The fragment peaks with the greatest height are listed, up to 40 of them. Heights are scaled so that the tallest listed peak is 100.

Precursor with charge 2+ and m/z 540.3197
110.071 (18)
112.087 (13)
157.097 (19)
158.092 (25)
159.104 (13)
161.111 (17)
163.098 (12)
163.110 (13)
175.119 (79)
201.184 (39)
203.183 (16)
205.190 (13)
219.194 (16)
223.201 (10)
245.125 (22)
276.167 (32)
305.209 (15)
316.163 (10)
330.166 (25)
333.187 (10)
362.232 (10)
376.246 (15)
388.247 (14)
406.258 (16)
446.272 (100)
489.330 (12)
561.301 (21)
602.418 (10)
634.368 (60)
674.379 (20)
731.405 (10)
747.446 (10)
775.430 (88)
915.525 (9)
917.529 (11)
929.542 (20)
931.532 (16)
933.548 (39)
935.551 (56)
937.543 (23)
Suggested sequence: [iTRAQ8plex]-TLDLASR (secure, 98%)
PTMs: an iTRAQ 8-plex tag on the N-terminus
Formula: C39[13C]7H82N13[15N]O15
Calculated mass: 1078.6289 Da
Precursor mass error: -3.8 ppm
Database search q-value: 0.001
Residues the ladder does not order: A5-S6
Marked peaks: 112.09 Imm-R-NH3, 158.09 y1-NH3, 175.12 y1, 245.13 y2-NH3, 305.21 tag ion, 316.16 y3-NH3, 333.19 y3, 406.26 b1, 446.27 y4, 561.30 y5, 634.37 b3, 674.38 y6, 747.45 b4

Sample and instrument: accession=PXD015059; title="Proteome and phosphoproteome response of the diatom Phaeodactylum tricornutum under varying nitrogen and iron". In terms of species, the sample is from Phaeodactylum tricornutum. Experimental condition: material: cells. The digest was prepared with trypsin. Acquisition instrument: LTQ Orbitrap Velos.